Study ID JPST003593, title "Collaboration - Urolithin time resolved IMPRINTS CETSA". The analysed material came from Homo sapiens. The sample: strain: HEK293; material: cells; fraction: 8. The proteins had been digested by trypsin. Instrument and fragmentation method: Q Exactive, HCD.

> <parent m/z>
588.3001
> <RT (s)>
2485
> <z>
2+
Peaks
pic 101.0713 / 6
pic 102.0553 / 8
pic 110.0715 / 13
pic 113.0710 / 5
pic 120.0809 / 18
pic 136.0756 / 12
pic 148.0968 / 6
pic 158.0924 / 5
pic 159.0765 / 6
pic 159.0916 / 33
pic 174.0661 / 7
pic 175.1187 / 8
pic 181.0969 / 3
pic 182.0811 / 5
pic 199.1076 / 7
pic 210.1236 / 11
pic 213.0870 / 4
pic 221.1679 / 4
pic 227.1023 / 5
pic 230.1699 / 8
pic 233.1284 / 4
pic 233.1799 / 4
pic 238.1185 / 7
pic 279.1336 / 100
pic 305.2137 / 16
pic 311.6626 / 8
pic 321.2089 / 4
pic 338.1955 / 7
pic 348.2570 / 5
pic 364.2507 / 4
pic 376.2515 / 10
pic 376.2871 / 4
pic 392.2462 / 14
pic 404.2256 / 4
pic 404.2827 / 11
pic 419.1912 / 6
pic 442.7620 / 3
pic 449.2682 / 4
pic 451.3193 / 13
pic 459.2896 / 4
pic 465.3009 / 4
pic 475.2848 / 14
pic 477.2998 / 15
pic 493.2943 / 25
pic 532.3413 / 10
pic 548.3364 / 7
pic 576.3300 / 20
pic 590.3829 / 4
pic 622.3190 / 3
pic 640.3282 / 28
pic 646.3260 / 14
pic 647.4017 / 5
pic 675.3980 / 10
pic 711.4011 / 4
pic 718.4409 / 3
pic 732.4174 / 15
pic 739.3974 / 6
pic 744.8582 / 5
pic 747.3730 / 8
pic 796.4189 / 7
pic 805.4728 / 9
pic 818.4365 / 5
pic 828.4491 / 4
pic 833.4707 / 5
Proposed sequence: (+304.21)-STM(+15.99)VGTPY
Confidence: 99%
Other candidates: nothing close
Molecular formula: C45[13C]7H83N9[15N]2O17S | Precursor mass error: -0.7 ppm | Share of listed intensity explained: 47% | Termini: one end was not made by the enzyme
Ions assigned: 136.0756 (imm Y) | 182.0811 (y1) | 279.1336 (y2) | 305.2137 (intact tag) | 364.2507 (a1) | 392.2462 (b1) | 419.1912 (y4-H2O) | 465.3009 (a2) | 475.2848 (b2-H2O) | 493.2943 (b2) | 576.3300 (b3-CH4SO) | 622.3190 (b3-H2O) | 640.3282 (b3) | 675.3980 (b4-CH4SO) | 711.4011 (a4) | 732.4174 (b5-CH4SO) | 739.3974 (b4) | 796.4189 (b5) | 833.4707 (b6-CH4SO)